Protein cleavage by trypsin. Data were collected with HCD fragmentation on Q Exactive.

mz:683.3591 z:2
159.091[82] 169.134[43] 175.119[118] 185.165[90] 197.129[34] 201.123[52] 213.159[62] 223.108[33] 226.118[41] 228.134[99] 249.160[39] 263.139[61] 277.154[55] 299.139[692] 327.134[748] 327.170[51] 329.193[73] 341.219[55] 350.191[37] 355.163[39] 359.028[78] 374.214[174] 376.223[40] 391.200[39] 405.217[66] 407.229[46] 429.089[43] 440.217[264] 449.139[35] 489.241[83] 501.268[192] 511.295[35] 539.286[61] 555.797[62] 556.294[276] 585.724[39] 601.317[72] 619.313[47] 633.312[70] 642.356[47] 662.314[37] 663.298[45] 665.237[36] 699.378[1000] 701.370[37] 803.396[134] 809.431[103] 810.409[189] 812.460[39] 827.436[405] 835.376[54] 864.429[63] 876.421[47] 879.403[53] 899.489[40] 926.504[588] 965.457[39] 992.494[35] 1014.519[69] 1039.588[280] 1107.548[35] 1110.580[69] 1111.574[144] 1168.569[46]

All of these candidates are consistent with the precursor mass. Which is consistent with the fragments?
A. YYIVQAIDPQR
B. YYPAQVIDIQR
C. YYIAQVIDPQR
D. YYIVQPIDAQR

The answer is D.

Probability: 0.99
Peak assignments:
y1	175.12
internal IV-CO	185.17
internal IV	213.16
internal QP	226.12
internal VQ	228.13
internal YI-CO	249.16
internal YI	277.15
a2	299.14
b2	327.13
internal IVQ	341.22
y6++	350.19
y3	374.21
internal YIV	376.22
y7-H2O++	405.22
b3	440.22
y4	489.24
y9-H2O++	511.30
b4	539.29
y6	699.38
y7-H2O	809.43
y7-NH3	810.41
y7	827.44
y8	926.50
y9	1039.59